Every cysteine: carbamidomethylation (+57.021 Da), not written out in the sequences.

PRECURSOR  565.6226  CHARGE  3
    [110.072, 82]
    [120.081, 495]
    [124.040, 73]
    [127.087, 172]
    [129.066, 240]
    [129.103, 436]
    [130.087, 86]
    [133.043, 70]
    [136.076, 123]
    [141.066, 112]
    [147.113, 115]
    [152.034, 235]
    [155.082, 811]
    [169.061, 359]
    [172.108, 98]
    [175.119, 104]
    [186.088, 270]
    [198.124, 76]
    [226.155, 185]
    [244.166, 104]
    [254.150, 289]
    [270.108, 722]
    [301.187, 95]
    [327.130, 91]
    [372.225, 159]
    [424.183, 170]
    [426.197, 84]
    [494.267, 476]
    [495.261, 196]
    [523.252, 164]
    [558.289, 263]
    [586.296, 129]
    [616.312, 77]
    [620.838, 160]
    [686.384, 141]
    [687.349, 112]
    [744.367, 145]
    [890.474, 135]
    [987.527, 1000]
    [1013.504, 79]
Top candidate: GQPGDPGVPGFKGEAGPK (confidence 99%)
PTMs: none; Molecular formula: C75H115N21O24; Monoisotopic mass: 1693.8424 Da; Explained intensity: 81%; From protein: Collagen alpha-2(V) chain (COL5A2, P05997); Residues: 465-482; Organism: Homo sapiens; Neutral mass: 1693.846 Da; Order not shown by the fragments: G1-Q2, P3-D5, P6-V8, G10-F11, G13-E14
Ions assigned: 120.081 (Imm-F), 127.087 (internal-PG-CO), 129.066 (internal-AG), 129.103 (y1-H2O), 130.087 (y1-NH3), 147.113 (y1), 155.082 (internal-PG), 169.061 (b2-NH3), 186.088 (b2), 226.155 (y2-H2O), 244.166 (y2), 254.150 (internal-PGV), 270.108 (internal-PGD), 301.187 (y3), 327.130 (internal-GDPG), 372.225 (y4), 424.183 (internal-PGDPG), 494.267 (y10(2+)), 523.252 (internal-PGDPGV), 558.289 (y6), 616.312 (internal-PGFKGE), 620.838 (y13(2+)), 686.384 (y7), 890.474 (y9), 987.527 (y10)

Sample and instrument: The sample under study is from Homo sapiens. Sample details: strain: normal human dermal fibroblasts (primary); material: cell culture supernatant (secreted proteins); treatment: untreated control; method: label-free DDA, Q Exactive. enzyme=trypsin. The technique used to fragment the peptides was HCD.